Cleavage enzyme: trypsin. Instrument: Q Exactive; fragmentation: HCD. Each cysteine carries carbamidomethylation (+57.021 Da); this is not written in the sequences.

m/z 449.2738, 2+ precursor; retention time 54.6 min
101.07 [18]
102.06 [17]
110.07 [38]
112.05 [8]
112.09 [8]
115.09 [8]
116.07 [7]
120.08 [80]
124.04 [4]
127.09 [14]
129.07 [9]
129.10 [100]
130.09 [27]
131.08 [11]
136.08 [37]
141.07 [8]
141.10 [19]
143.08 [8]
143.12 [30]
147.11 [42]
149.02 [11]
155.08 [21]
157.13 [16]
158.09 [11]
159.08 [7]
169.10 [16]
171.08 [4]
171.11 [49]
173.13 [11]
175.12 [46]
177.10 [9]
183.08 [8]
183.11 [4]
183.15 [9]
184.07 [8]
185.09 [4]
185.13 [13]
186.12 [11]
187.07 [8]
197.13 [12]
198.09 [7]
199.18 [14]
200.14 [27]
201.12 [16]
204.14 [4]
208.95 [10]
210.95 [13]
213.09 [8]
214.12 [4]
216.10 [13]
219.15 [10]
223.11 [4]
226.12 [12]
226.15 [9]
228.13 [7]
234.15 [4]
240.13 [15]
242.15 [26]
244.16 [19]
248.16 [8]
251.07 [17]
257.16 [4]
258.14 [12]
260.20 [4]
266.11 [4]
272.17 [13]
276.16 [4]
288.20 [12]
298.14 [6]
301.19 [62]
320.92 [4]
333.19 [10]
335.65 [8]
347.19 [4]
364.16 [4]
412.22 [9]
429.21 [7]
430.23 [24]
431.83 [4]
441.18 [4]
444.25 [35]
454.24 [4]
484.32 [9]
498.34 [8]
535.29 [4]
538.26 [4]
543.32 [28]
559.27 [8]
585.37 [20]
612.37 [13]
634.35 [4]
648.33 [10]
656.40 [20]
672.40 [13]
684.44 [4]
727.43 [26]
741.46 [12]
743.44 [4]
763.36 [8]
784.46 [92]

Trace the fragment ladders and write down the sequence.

Taking the precursor at m/z 449.2738 with its charge of 2+, we get a neutral mass of 896.533 Da.

y ladder, read from the C-terminal end, beginning with water plus a proton (19.018):
y1 147.11: +128.09 = K
y2 244.16: +97.05 = P
y3 301.19: +57.03 = G
y4 430.23: +129.04 = E
y5 543.32: +113.09 = L/I
y6 656.40: +113.08 = L/I
y7 727.43: +71.03 = A
y8 784.46: +57.03 = G
How far from the last y ion to MH+? 113.08 = L/I

b ions read from the N-terminal end; the starting point is a proton (1.007):
b2 171.11: +170.10 = a gap that could be A + V, or G + L/I
b3 242.15: +71.04 = A

Peptide matched to the spectrum: LGALIEGPK, computed mass 896.533 Da. Telling L from I takes more than these masses.

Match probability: 0.99
Assigned peaks:
* 147.11 = y1 +K
* 244.16 = y2 +P
* 301.19 = y3 +G
* 430.23 = y4 +E
* 543.32 = y5 +I
* 656.40 = y6 +L
* 727.43 = y7 +A
* 784.46 = y8 +G
* 171.11 = b2 +LG
* 242.15 = b3 +A
* 129.10 = y1-H2O
* 130.09 = y1-NH3
* 226.15 = y2-H2O
* 412.22 = y4-H2O
* 143.12 = a2
* 102.06 = Imm-E